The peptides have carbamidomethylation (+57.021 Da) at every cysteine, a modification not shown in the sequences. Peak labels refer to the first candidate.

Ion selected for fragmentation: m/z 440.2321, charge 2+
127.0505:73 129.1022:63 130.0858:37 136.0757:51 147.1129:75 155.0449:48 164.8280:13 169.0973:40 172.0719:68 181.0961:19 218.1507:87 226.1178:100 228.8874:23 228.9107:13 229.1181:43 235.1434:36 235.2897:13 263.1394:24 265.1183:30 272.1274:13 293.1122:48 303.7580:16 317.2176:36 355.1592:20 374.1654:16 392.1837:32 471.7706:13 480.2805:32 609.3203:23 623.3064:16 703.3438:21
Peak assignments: 147.1129 is y1 | 218.1507 is y2 | 317.2176 is y3 | 480.2805 is y4 | 609.3203 is y5 | 172.0719 is b2 | 129.1022 is y1-H2O | 130.0858 is y1-NH3 | 155.0449 is b2-NH3 | 229.1181 is internal VE | 235.1434 is internal YV-CO | 263.1394 is internal YV | 265.1183 is internal EY-CO | 293.1122 is internal EY | 392.1837 is internal VEY | 136.0757 is imm(Y)
Leading candidate: GNVEYVAK
How sure: 99%
Calculated monoisotopic mass: 878.4498 Da
Share of listed intensity explained: 64%
Cleavages seen: 6 of 7
Protein match: Aspartate aminotransferase, cytoplasmic (Got1, Q8IHB4)
Protein positions: 420-427
Measured neutral mass: 878.450 Da
Order taken from the database: G1-N2

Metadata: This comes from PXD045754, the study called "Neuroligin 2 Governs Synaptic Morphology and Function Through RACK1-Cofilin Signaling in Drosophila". The analysed material came from Drosophila melanogaster. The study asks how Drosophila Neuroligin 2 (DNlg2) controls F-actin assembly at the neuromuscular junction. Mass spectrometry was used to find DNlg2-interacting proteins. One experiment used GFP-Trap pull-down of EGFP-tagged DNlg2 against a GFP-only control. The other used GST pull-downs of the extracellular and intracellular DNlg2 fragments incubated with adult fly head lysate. The sample: extract: affinity pull-down. Cleavage enzyme: trypsin. How were the spectra acquired? On Q Exactive, using HCD.